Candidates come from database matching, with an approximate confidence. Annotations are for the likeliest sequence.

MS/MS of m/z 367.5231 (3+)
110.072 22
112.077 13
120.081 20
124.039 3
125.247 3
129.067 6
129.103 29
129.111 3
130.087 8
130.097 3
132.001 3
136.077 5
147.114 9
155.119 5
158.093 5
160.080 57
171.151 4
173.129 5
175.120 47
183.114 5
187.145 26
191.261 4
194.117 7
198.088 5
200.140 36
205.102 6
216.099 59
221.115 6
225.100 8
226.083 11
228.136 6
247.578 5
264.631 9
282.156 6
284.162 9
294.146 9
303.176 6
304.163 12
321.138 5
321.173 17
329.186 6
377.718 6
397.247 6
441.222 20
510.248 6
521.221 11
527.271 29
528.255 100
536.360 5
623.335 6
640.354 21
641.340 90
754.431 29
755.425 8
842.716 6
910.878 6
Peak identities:
m/z 175.12: y1 +R
m/z 304.16: y2 +Q[+0.9840]
m/z 441.22: y3 +H
m/z 221.12: y3(2+)
m/z 528.26: y4 +S
m/z 264.63: y4(2+)
m/z 641.34: y5 +L
m/z 321.17: y5(2+)
m/z 754.43: y6 +L
m/z 377.72: y6(2+)
m/z 158.09: y1-NH3
m/z 510.25: y4-H2O
m/z 623.34: y5-H2O
m/z 205.10: a2
m/z 198.09: internal TN-H2O
m/z 200.14: internal NL-CO
m/z 216.10: internal TN
m/z 225.10: internal SH
m/z 228.14: internal NL
m/z 329.19: internal TNL
m/z 110.07: immonium H
Candidates, best first:
- MTNLLSHQ[+0.9840]R (99%)
PTMs: deamidation on Q8 | Molecular formula: C45H77N15O15S | Backbone bonds with an ion: 6 of 8 | Protein's organism: Homo sapiens | Order not fixed by the main ion series: M1-N3

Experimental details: Sampled organism(s): Homo sapiens. Protein digestion was performed with trypsin. How were the ions fragmented? By HCD.